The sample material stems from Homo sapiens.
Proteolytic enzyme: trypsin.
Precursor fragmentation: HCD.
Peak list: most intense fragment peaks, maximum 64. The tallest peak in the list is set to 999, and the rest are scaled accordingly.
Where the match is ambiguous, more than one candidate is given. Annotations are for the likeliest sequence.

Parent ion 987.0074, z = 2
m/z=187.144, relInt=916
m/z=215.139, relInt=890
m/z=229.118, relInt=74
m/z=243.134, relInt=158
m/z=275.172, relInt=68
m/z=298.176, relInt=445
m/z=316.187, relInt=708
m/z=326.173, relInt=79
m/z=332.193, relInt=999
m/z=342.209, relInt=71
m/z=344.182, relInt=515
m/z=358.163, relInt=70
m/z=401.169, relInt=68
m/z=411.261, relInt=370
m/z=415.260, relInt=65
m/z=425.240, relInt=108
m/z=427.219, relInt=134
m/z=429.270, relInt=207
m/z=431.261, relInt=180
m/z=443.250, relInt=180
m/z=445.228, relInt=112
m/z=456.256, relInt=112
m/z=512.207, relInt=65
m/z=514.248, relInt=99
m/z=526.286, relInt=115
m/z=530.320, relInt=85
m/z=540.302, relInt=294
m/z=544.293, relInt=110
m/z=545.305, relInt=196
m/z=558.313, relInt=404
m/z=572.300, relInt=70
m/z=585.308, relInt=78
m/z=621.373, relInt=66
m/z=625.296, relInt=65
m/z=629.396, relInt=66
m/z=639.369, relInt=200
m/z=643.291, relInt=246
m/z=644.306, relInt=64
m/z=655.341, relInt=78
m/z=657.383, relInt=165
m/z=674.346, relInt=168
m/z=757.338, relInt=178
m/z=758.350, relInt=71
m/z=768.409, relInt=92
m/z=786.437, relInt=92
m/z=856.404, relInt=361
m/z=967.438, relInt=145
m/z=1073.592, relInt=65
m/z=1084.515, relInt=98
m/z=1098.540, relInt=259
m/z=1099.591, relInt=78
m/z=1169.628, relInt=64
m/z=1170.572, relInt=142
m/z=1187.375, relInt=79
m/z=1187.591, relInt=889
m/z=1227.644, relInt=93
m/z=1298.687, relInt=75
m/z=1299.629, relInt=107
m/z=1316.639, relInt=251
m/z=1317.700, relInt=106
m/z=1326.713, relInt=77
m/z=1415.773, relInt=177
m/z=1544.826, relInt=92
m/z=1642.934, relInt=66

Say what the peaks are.
332.193 [y2 +K[GG]A]; 431.261 [y3 +V]; 545.305 [y4 +N]; 674.346 [y5 +E]; 1187.591 [y10]; 1316.639 [y11 +E]; 215.139 [b2 +TI]; 316.187 [b3 +T]; 429.270 [b4 +L]; 558.313 [b5 +E]; 657.383 [b6 +V]; 1170.572 [y10-17]; 298.176 [b3-18]; 411.261 [b4-18]; 540.302 [b5-18]; 639.369 [b6-18]; 768.409 [b7-18]; 187.144 [a2]; 530.320 [a5]; 629.396 [a6]; 229.118 [internal EV]; 243.134 [internal LE]; 326.173 [internal VEP]; 342.209 [internal VK[GG]]; 344.182 [internal TLE]; 358.163 [internal EVE]; 401.169 [internal PSDT]; 443.250 [internal TLEV]; 456.256 [internal NVK[GG]]; 514.248 [internal PSDTI]; 643.291 [internal PSDTIE]

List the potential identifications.
- TITLEVEPSDTIENVK[GG]A	99%

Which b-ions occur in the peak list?
b2, b3, b4, b5 and b6.

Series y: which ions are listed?
y2, y3, y4, y5, y10 and y11.

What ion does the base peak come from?
What appears at m/z 332.193 is y2, namely the last 2 residues (KA), charge 1+.

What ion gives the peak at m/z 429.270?
m/z 429.270 is identified as b4, representing the first 4 residues (TITL), charge 1+.